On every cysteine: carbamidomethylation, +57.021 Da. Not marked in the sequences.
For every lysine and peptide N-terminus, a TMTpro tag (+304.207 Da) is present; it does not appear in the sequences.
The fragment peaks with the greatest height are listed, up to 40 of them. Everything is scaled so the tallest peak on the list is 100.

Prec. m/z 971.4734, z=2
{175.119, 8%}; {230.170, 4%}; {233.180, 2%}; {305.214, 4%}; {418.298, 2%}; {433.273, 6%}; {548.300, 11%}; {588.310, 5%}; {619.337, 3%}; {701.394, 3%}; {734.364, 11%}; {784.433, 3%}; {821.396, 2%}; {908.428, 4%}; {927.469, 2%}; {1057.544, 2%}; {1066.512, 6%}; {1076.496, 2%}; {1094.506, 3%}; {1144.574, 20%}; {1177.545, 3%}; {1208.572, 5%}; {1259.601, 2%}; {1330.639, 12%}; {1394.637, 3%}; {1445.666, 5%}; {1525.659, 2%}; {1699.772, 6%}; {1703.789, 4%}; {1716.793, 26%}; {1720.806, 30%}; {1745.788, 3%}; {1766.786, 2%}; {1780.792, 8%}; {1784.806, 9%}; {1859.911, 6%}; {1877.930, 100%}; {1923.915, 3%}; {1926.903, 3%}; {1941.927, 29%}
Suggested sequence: QDADSSWM(ox)IGVQER - fairly confident
PTMs: oxidation on M8
Elemental formula: C75[13C]7H129N21[15N]2O29S
Monoisotopic mass: 1940.9223 Da
Precursor mass error: +5.1 ppm
Bond coverage: 10 of 13
Precursor neutral mass: 1940.932 Da
Fragment matches: 175.119 = y1, 588.310 = y5, 701.394 = y6, 1208.572 = y10, 1394.637 = y12, 433.273 = b1, 548.300 = b2, 619.337 = b3, 734.364 = b4, 821.396 = b5, 908.428 = b6, 1094.506 = b7, 784.433 = y7-CH4SO, 1057.544 = y9-CH4SO, 1144.574 = y10-CH4SO, 1259.601 = y11-CH4SO, 1330.639 = y12-CH4SO, 1445.666 = y13-CH4SO, 1076.496 = b7-H2O, 1177.545 = b8-CH4SO, 1066.512 = a7, 1941.927 = p, 305.214 = tag ion

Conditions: The origin of the sample is Python bivittatus. Conditions of this sample: material: heart ventricle tissue; mixed: pooled feeding timepoints (TMT multiplex). Cleavage enzyme: trypsin. Instrument for these spectra: Q Exactive HF-X. Charge deconvolution was applied to those fragments whose charge was readable.